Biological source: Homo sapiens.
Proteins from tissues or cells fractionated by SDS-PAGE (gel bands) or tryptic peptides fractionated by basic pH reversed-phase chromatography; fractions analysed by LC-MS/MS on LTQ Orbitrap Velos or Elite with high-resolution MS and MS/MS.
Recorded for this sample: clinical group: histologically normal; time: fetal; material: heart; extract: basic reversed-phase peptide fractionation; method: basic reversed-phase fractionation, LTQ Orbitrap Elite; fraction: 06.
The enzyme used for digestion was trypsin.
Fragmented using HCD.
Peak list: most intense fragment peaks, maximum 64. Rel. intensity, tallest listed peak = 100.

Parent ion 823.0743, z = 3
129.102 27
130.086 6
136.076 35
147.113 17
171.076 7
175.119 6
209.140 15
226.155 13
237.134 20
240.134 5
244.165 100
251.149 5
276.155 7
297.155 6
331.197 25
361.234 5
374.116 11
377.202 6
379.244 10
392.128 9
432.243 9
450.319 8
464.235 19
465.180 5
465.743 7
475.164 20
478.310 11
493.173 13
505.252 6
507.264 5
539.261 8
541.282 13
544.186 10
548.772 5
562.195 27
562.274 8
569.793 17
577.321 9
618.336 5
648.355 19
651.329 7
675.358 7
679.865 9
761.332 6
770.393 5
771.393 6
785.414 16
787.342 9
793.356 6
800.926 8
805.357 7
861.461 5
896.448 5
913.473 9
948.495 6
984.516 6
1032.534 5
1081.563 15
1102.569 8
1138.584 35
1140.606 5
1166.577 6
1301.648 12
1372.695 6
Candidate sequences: {"KIHVYGYSM[Oxidation]AYGPAQHAISTEK": "99%"}
Monoisotopic mass: 2466.2002 Da
Matched intensity: 54%
Backbone bonds with an ion: 17 of 21
Precursor neutral mass: 2466.201 Da
Peak labels: 147.113 y1 | 276.155 y2 | 377.202 y3 | 464.235 y4 | 577.321 y5 | 648.355 y6 | 785.414 y7 | 913.473 y8 | 984.516 y9 | 1081.563 y10 | 541.282 y10 2+ | 1138.584 y11 | 569.793 y11 2+ | 1301.648 y12 | 651.329 y12 2+ | 1372.695 y13 | 379.244 b3 | 478.310 b4 | 861.461 b7 | 948.495 b8 | 129.102 y1-H2O | 130.086 y1-NH3 | 896.448 y8-NH3 | 361.234 b3-H2O | 465.743 b8-H2O 2+ | 539.261 b9-H2O 2+ | 1102.569 b10-CH4SO | 450.319 a4 | 209.140 int HV-CO | 237.134 int HV | 251.149 int IH | 297.155 int PAQ | 505.252 int PAQHA | 618.336 int PAQHAI | 136.076 imm Y